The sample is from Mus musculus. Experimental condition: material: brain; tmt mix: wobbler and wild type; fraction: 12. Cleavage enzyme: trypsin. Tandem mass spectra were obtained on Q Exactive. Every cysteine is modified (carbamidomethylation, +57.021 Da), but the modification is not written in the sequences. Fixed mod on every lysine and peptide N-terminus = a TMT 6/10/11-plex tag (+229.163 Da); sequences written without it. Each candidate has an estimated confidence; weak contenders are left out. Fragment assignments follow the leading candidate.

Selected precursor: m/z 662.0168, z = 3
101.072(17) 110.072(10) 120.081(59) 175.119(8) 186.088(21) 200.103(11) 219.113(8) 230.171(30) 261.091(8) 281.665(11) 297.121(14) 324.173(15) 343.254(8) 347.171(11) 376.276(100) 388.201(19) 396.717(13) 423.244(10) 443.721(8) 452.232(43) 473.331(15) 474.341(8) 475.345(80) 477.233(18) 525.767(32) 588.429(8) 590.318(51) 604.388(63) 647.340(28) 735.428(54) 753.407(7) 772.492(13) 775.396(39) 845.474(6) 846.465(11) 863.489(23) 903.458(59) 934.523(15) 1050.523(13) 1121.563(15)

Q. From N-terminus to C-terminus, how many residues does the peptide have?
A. Residues: 13.

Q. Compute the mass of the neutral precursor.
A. With 1.00728 as the proton mass, (m/z − 1.00728) × 3 = 1983.029 Da.

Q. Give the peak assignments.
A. 101.072 immonium Q, 120.081 immonium F, 186.088 int(GQ), 200.103 int(AQ), 219.113 int(FA), 230.171 intact tag, 261.091 int(ME), 347.171 int(QFA), 376.276 y(1), 423.244 y(5)-H2O^2+, 475.345 y(2), 477.233 b(2), 590.318 b(3), 604.388 y(3), 647.340 b(4), 735.428 y(4), 775.396 b(5), 845.474 y(5)-H2O, 846.465 y(5)-NH3, 863.489 y(5), 903.458 b(6), 934.523 y(6), 1050.523 b(7), 1121.563 b(8)

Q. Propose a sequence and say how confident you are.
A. {"SCIGQQFAQMEVK": 0.99}

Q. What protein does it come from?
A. Cholesterol 24-hydroxylase (Cyp46a1, Q9WVK8), residues 436 to 448.

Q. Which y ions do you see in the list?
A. y1, y2, y3, y4, y5 and y6.

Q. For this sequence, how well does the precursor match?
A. The theoretical m/z is 662.0181, which gives an error of -1.9 ppm.

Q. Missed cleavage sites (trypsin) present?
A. The peptide contains none.